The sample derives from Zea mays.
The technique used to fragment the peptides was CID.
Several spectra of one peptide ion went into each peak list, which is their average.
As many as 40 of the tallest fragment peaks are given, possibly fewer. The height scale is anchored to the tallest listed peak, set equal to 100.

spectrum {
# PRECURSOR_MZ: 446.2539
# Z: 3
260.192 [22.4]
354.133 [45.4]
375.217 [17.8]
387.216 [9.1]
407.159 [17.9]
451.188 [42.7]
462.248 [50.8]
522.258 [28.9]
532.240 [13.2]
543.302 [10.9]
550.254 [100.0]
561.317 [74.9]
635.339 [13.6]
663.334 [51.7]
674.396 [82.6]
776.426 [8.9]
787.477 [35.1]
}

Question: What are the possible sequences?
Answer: HTDPVLLVSDLK (high, 99%)

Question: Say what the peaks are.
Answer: 550.254 is b5, 674.396 is y6, 561.317 is y5, 663.334 is b6, 462.248 is y4, 354.133 is b3, 451.188 is b4, 787.477 is y7, 522.258 is a5, 260.192 is y2, 375.217 is y3, 635.339 is a6, 532.240 is b5-H2O, 543.302 is y5-H2O

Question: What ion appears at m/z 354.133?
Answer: The ion at m/z 354.133 is b3, corresponding to the first 3 residues (HTD), charge 1+.